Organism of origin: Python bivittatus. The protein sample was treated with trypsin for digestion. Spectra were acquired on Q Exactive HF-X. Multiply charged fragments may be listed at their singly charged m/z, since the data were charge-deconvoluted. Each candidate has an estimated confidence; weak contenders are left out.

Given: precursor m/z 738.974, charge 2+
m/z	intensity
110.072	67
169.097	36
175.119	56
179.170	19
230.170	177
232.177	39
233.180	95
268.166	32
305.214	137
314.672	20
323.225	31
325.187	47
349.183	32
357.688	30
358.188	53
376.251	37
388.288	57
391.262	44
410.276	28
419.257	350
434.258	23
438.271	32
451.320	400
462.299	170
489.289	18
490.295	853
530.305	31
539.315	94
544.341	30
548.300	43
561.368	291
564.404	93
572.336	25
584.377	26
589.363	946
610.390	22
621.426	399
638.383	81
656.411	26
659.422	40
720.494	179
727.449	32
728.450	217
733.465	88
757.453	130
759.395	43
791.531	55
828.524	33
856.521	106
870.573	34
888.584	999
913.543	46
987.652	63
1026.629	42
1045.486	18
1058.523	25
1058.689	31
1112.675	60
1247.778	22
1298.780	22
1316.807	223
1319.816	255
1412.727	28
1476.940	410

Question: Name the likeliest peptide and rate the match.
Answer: [+304.2071]-NAVPAVGLK[+304.2071]
How sure: very high

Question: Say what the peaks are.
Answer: 169.097 [int. PA] | 268.166 [int. AVP] | 305.214 [tag ion] | 325.187 [int. PAVG] | 391.262 [a1] | 419.257 [b1] | 438.271 [int. PAVGL] | 451.320 [y1] | 462.299 [a2] | 490.295 [b2] | 561.368 [a3] | 564.404 [y2] | 572.336 [b3-17] | 589.363 [b3] | 621.426 [y3] | 720.494 [y4] | 757.453 [b5] | 791.531 [y5] | 828.524 [a6] | 856.521 [b6] | 888.584 [y6] | 913.543 [b7] | 987.652 [y7] | 1026.629 [b8] | 1058.689 [y8] | 1476.940 [parent]

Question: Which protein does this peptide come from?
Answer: Coatomer subunit alpha (COPA, A0A9F2WKC1), residues 994 to 1002.

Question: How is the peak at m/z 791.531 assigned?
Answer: The peak at m/z 791.531 belongs to y5, i.e. the last 5 residues (AVGLK), charge 1+.

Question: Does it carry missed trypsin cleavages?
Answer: Count: 0.